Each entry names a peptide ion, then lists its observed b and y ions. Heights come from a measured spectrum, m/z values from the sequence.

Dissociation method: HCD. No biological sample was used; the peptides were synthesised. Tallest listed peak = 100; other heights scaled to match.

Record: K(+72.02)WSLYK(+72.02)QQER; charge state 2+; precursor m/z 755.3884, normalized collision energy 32
175.119;27 y1
304.162;5 y2
387.203;48 b2
432.220;11 y3
462.233;2 y6^2+
474.235;26 b3
518.775;1 y7^2+
560.279;20 y4
562.291;1 y8^2+
587.319;2 b4
750.382;2 b5
760.395;35 y5
923.458;44 y6
950.498;3 b6
1036.542;25 y7
1123.574;100 y8
1309.654;13 y9
1335.658;1 b9

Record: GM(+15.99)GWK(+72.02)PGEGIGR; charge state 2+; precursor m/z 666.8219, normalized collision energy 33
175.119;5 y1
205.064;7 b2
232.140;3 y2
262.086;7 b3
343.185;1 y7^2+
345.224;1 y3
402.246;7 y4
443.243;3 y8^2+
448.165;4 b4
531.289;1 y5
536.283;1 y9^2+
588.310;4 y6
648.281;2 b5
685.363;100 y7
885.479;22 y8
1071.558;3 y9
1128.580;18 y10

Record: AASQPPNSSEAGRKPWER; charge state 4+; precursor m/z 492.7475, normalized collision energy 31
143.081;20 b2
175.119;34 y1
230.114;4 b3
294.150;1 y4^2+
358.172;1 b4
434.890;1 y11^3+
455.225;1 b5
461.232;42 b14^3+
472.904;2 y12^3+
490.241;2 y3
500.278;6 y8^2+
505.255;11 y13^3+
537.606;100 y14^3+
552.278;2 b6
564.799;5 y9^2+
608.315;8 y10^2+
651.831;12 y11^2+
691.345;2 b14^2+
708.853;8 y12^2+
715.389;1 y5
757.379;29 y13^2+
805.905;25 y14^2+
897.432;1 b17^2+

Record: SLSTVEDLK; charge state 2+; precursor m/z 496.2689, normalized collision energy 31
147.113;54 y1
201.123;80 b2
260.197;37 y2
288.155;15 b3
352.695;1 y6^2+
375.224;15 y3
389.203;2 b4
504.266;14 y4
603.335;24 y5
704.383;22 y6
732.341;2 b7
791.415;100 y7
904.499;1 y8

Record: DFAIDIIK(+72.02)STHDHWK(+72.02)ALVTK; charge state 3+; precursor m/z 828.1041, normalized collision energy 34
147.113;9 y1
248.160;22 y2
263.103;100 b2
334.140;70 b3
347.229;13 y3
447.224;7 b4
460.313;8 y4
531.350;12 y5
562.251;11 b5
675.335;12 b6
731.466;7 y6
747.889;11 y12^2+
788.419;4 b7
847.947;20 y13^2+
904.489;15 y14^2+
917.545;7 y7
961.031;9 y15^2+
1018.544;33 y16^2+
1054.604;6 y8
1075.086;12 y17^2+
1075.567;16 b9
1110.605;4 y18^2+
1169.631;5 y9
1306.690;6 y10
1407.738;4 y11
1494.770;8 y12
1694.886;4 y13

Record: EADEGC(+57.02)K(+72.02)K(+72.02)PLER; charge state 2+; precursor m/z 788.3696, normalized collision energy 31
175.119;100 y1
201.087;3 b2
304.162;12 y2
316.114;6 b3
417.246;7 y3
431.666;1 b7^2+
445.157;1 b4
457.769;2 y6^2+
514.298;95 y4
566.295;1 y8^2+
701.314;1 b11^2+
714.414;23 y5
862.325;1 b7
914.531;25 y6
1131.583;7 y8
1159.494;1 b9

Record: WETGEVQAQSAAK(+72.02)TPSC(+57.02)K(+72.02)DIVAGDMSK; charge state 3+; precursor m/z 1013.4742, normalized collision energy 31
147.113;30 y1
234.145;37 y2
269.121;6 y5^2+
316.129;41 b2
365.185;42 y3
417.177;14 b3
468.229;12 y9^2+
474.198;10 b4
480.212;11 y4
537.234;76 y5
568.287;12 y10^2+
603.241;26 b5
608.271;100 y6
691.818;1 y12^2+
702.309;27 b6
707.339;63 y7
729.847;8 b13^2+
780.370;5 b14^2+
790.868;2 y14^2+
820.423;31 y8
830.368;25 b7
872.413;23 b16^2+
901.405;22 b8
935.450;38 y9
1029.464;32 b9
1116.496;11 b10
1135.566;13 y10
1187.533;15 b11
1216.076;4 b21^2+
1251.594;1 b22^2+
1258.570;26 b12
1280.105;2 b23^2+
1283.112;5 y23^2+
1362.147;7 y25^2+
1458.686;9 b13
1479.682;1 y13
1559.734;7 b14
1580.729;6 y14
1922.920;1 y17

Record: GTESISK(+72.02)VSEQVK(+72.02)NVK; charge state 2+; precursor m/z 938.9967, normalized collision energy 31
147.113;14 y1
159.076;29 b2
246.181;6 y2
360.224;38 y3
375.151;18 b4
560.340;27 y4
575.267;12 b6
651.867;4 y10^2+
659.330;2 b12^2+
659.409;23 y5
759.388;1 b13^2+
787.467;15 y6
795.441;4 y13^2+
859.962;2 y14^2+
874.452;96 b8
910.486;2 y15^2+
916.510;25 y7
961.484;4 b9
1003.542;100 y8
1102.610;50 y9
1302.726;30 y10
1389.758;49 y11
1502.842;2 y12

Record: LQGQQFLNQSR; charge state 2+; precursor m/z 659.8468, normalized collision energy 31
175.119;75 y1
242.150;56 b2
262.151;31 y2
299.171;16 b3
390.210;26 y3
427.230;20 b4
504.252;43 y4
555.289;2 b5
603.305;2 y10^2+
702.357;7 b6
764.405;47 y6
815.441;1 b7
892.464;42 y7
929.484;4 b8
1020.522;13 y8
1057.542;2 b9
1077.544;100 y9
1205.602;1 y10

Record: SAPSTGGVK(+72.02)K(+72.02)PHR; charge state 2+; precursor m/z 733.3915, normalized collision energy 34
159.076;12 b2
175.119;64 y1
343.161;7 b4
409.231;84 y3
562.315;25 y9^2+
605.831;10 y10^2+
609.347;35 y4
654.357;100 y11^2+
809.463;70 y5
908.531;16 y6
965.553;43 y7
1022.574;93 y8
1123.622;61 y9
1210.654;53 y10
1307.707;15 y11